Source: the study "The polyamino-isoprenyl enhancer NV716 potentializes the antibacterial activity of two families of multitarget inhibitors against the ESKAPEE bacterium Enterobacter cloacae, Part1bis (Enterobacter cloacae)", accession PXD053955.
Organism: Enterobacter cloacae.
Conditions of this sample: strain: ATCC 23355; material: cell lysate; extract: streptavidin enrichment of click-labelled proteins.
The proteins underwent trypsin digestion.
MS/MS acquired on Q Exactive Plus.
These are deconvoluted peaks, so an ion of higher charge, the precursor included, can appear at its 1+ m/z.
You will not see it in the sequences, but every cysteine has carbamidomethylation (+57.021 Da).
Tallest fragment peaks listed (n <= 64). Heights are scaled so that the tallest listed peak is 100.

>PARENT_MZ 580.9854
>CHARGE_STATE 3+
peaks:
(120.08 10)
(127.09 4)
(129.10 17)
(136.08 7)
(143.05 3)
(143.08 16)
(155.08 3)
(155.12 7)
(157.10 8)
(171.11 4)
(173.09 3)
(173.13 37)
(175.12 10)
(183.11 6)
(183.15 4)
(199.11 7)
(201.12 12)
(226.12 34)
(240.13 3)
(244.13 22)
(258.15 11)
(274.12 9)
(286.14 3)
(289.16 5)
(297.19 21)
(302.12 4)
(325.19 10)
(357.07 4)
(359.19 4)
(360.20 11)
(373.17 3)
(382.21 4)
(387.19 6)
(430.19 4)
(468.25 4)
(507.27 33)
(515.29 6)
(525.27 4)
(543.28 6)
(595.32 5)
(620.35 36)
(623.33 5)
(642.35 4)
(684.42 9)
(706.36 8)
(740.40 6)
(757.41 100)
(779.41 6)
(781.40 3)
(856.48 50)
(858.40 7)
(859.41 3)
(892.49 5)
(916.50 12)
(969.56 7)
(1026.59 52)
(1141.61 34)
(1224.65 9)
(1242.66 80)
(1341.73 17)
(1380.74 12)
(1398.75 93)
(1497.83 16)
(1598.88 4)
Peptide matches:
* AATVGVTDGLVHLFANR - near certain
Molecular formula: C77H125N23O23; Monoisotopic mass: 1739.9319 Da; Intensity explained: 82%; Backbone bonds with an ion: 15 of 16; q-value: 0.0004; Source protein: 2-octaprenyl-6-methoxyphenyl hydroxylase (ubiH, A0A7H8UD48); Location: 341-357; Organism: Enterobacter cloacae; Neutral mass: 1739.934 Da; Order not shown by the fragments: none
Fragment matches: {"175.12": "y1 +R", "289.16": "y2 +N", "360.20": "y3 +A", "507.27": "y4 +F", "620.35": "y5 +L", "757.41": "y6 +H", "856.48": "y7 +V", "969.56": "y8 +L", "1026.59": "y9 +G", "1141.61": "y10 +D", "1242.66": "y11 +T", "1341.73": "y12 +V", "1398.75": "y13 +G", "1497.83": "y14 +V", "1598.88": "y15 +T", "143.08": "b2 +AA", "244.13": "b3 +T", "1224.65": "y11-H2O", "1380.74": "y13-H2O", "226.12": "b3-H2O", "325.19": "b4-H2O", "382.21": "b5-H2O", "129.10": "VG-CO internal", "155.08": "AT-H2O internal", "157.10": "VG internal", "171.11": "GL internal", "173.09": "AT internal", "173.13": "TV-CO internal", "183.11": "TV-H2O internal", "201.12": "TV internal", "240.13": "TVG-H2O internal", "258.15": "TVG internal", "286.14": "DGL internal", "373.17": "GVTD internal", "387.19": "TDGL internal", "120.08": "immonium F"}